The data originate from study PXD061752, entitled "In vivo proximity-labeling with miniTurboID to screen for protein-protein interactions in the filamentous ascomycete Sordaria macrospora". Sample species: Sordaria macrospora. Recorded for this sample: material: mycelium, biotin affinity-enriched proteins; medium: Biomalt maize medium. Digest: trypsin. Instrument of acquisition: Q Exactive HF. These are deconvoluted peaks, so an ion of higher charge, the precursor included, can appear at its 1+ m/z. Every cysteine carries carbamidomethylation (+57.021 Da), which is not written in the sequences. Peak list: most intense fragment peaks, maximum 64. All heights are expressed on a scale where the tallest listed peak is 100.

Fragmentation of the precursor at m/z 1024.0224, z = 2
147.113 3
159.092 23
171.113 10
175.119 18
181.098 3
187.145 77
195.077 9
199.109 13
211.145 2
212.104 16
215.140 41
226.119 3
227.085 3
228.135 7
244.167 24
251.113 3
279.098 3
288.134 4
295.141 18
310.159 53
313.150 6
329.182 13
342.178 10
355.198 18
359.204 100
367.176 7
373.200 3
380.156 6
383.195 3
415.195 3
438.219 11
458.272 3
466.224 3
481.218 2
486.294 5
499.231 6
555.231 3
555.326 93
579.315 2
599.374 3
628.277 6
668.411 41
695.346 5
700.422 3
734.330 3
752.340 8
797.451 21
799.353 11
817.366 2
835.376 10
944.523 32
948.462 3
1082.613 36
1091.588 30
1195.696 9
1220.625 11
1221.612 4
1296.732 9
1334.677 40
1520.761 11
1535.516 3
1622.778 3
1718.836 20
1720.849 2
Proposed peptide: TLNPTWNEFFELPVPSR 99%
Modified residues: none; Precursor mass error: +4.5 ppm; Share of listed intensity explained: 69%; Bond coverage: 13 of 16; Protein's organism: Sordaria macrospora
Peak assignments:
- y1, 175.12
- y3, 359.20
- y4, 458.27
- y5, 555.33
- y6, 668.41
- y7, 797.45
- y8, 944.52
- y9, 1091.59
- y10, 1220.63
- y11, 1334.68
- y12, 1520.76
- b2, 215.14
- b3, 329.18
- y3-17, 342.18
- b6-18, 695.35
- a2, 187.15
- int(PT-28), 171.11
- int(PT-18), 181.10
- int(PT), 199.11
- int(LP), 211.15
- int(NP), 212.10
- int(LN), 228.14
- int(TW), 288.13
- int(NPT-18), 295.14
- int(NPT), 313.15
- int(NPTW), 499.23
- int(PTWNE), 628.28
- imm. W, 159.09